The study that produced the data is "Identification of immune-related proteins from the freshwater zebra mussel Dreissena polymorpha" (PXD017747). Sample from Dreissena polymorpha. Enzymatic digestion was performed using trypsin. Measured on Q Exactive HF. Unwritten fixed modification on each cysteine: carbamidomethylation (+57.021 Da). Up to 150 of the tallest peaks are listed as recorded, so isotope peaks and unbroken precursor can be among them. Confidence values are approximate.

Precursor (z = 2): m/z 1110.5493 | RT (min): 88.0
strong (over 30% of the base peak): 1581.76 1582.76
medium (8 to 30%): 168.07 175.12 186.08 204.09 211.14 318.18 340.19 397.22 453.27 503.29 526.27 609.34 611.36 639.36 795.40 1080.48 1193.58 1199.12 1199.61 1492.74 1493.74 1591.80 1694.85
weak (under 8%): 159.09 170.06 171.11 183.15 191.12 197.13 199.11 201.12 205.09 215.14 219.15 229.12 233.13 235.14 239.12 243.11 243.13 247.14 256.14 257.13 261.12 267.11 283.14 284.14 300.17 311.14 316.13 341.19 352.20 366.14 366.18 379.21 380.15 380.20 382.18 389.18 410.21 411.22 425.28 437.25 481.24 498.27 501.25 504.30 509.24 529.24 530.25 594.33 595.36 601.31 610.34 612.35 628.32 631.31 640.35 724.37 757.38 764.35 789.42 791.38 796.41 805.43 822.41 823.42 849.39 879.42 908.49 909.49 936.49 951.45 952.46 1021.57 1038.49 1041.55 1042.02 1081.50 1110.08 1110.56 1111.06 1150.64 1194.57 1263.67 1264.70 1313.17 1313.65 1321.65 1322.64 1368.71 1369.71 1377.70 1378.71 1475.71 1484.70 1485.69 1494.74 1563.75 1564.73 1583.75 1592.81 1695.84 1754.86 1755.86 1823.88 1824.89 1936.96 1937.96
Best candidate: WPLEIPYQIEEGFDASGIR
Estimated confidence: 99%
Elemental formula: C103H150N24O31
Calculated mass: 2219.0899 Da
Explained intensity: 59%
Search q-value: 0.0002
From protein: Metalloendopeptidase (DPMN_149958, A0A9D4FCS7)
Protein's organism: Dreissena polymorpha
Order taken from the database: W1-P2, G12-D14, A15-I18
Identified fragments:
| m/z | ion |
|---|---|
| 175.12 | y1 |
| 503.29 | y5 |
| 822.41 | y8 |
| 951.45 | y9 |
| 1080.48 | y10 |
| 1193.58 | y11 |
| 1321.65 | y12 |
| 1484.70 | y13 |
| 1581.76 | y14 |
| 791.38 | y14^2 |
| 1694.85 | y15 |
| 1823.88 | y16 |
| 1936.96 | y17 |
| 284.14 | b2 |
| 397.22 | b3 |
| 526.27 | b4 |
| 639.36 | b5 |
| 1563.75 | y14-18 |
| 1564.73 | y14-17 |
| 379.21 | b3-18 |
| 256.14 | a2 |
| 498.27 | a4 |
| 611.36 | a5 |
| 1110.56 | parent^2 |
| 171.11 | int GI |
| 183.15 | int PL-28 |
| 211.14 | int PL |
| 215.14 | int LE-28 |
| 233.13 | int PY-28 |
| 243.13 | int LE |
| 261.12 | int PY |
| 340.19 | int PLE |
| 389.18 | int PYQ |
| 453.27 | int PLEI |
| 631.31 | int PYQIE |
| 159.09 | imm. W |
| 341.19 | int PLE isotope |
| 504.30 | y5 isotope |
| 612.35 | a5 isotope |
| 640.35 | b5 isotope |
| 823.42 | y8 isotope |
| 952.46 | y9 isotope |
| 1111.06 | parent^2 isotope |
| 1322.64 | y12 isotope |
| 1485.69 | y13 isotope |
| 1582.76 | y14 isotope |
| 1583.75 | y14 2nd isotope |
| 1695.84 | y15 isotope |
| 1824.89 | y16 isotope |
| 1937.96 | y17 isotope |